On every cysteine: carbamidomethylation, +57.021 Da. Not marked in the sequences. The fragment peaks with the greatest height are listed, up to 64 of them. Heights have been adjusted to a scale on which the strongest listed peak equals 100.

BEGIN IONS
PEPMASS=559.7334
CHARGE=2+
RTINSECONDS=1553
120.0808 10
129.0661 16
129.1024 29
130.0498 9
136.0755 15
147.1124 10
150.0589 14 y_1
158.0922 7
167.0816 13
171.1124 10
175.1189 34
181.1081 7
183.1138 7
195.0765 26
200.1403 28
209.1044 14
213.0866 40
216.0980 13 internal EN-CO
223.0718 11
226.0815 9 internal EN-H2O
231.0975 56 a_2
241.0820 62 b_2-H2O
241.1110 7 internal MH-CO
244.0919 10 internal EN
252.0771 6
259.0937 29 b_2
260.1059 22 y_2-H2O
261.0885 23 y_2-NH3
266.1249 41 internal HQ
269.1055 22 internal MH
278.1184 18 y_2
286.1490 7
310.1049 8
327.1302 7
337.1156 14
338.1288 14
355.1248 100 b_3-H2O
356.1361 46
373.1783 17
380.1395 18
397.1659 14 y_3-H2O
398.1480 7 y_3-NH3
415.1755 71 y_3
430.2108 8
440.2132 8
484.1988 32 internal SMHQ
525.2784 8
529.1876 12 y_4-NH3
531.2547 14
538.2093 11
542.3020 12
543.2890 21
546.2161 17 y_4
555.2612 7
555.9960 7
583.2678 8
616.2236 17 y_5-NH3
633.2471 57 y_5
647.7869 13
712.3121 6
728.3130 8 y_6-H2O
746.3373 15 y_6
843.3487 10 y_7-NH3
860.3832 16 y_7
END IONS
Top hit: EENLSMHQM (0.99)
Modifications: none
Elemental formula: C44H71N13O17S2
Calculated mass: 1117.4532 Da
Precursor mass error: -0.9 ppm
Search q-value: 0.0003
Neutral mass: 1117.452 Da
Cleavage: one end was not made by the enzyme
Stretches of unproven order: none

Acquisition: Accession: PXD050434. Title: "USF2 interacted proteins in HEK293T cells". The sample originates from Homo sapiens. Conditions of this sample: strain: HEK293T; material: cells; genotype: overexpression of GFP-USF2; treatment: GFP-Trap pull-down (bait GFP-USF2); extract: GFP-Trap eluate. Enzymatic digestion was performed using trypsin. Acquisition: HCD on Orbitrap Exploris 240.